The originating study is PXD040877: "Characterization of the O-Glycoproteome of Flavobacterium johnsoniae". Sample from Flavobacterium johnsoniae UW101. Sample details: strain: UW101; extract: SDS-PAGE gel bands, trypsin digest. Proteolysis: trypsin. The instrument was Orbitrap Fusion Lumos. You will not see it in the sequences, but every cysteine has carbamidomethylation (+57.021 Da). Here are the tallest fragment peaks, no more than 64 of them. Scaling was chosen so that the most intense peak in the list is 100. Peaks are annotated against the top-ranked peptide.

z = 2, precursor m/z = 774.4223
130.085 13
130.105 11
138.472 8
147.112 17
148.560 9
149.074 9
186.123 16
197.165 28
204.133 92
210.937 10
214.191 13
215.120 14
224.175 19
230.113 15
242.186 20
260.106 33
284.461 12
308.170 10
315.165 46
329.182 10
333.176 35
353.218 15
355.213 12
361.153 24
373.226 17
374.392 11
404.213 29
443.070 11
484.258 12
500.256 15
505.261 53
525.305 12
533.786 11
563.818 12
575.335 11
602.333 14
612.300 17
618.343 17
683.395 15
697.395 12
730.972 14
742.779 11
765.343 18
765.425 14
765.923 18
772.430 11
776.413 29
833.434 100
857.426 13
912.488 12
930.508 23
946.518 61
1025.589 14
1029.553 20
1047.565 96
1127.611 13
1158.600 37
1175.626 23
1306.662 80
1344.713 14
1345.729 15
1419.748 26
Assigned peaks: {"y1": 147.112, "y2": 204.133, "y3": 333.176, "y4": 404.213, "y5": 505.261, "y6": 618.343, "y8": 776.413, "y9": 833.434, "y10": 946.518, "y11": 1047.565, "y12": 1175.626, "y13": 1306.662, "y14": 1419.748, "b2": 242.186, "b3": 373.226, "b5": 602.333, "b7": 772.430, "b9": 930.508, "b13": 1344.713, "y1-NH3": 130.085, "y2-H2O": 186.123, "y3-H2O": 315.165, "y11-H2O": 1029.553, "y12-NH3": 1158.600, "b2-H2O": 224.175, "b3-H2O": 355.213, "b4-NH3": 484.258, "b9-H2O": 912.488, "b11-NH3": 1127.611, "b11-H2O++": 563.818, "a2": 214.191, "precursor-H2O++": 765.425, "internal QT": 230.113, "internal MQ": 260.106, "internal TLGG": 329.182, "internal MQT": 361.153, "precursor-H2O++ iso1": 765.923}
Match: KIMQTLGGTITAEGK, secure, 99%
Modified residues: none; Taxon: Flavobacterium johnsoniae; Measured neutral mass: 1546.830 Da; Residues whose order the peaks leave open: G8-T9